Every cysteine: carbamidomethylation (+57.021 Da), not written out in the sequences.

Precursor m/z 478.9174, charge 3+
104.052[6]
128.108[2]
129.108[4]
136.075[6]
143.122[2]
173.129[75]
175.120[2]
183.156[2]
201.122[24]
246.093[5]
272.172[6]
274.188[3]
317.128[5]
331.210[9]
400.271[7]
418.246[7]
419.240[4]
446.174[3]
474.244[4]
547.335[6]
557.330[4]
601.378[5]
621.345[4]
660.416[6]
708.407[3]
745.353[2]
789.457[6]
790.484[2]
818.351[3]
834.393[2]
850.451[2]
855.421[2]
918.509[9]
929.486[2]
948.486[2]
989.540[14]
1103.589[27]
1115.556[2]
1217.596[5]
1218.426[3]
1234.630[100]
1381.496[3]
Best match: SIMNAEELFKPR
Confidence in the match: firm, 99%
PTMs: none | Formula: C63H103N17O19S | Calculated monoisotopic mass: 1433.7337 Da | Explained intensity: 79% | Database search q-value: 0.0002
Fragment matches: 175.120 y1, 272.172 y2, 400.271 y3, 547.335 y4, 660.416 y5, 789.457 y6, 918.509 y7, 989.540 y8, 1103.589 y9, 1234.630 y10, 201.122 b2, 1217.596 y10-NH3, 173.129 a2, 246.093 int(MN), 317.128 int(MNA), 446.174 int(MNAE), 104.052 immonium M

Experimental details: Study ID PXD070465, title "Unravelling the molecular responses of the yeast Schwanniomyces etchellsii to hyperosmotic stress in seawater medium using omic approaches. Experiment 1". Sample details: organism: Schwanniomyces etchellsii; strain: CECT 11406; material: yeast cells. Proteins were subjected to digestion with trypsin. Acquisition was done on TripleTOF 6600+.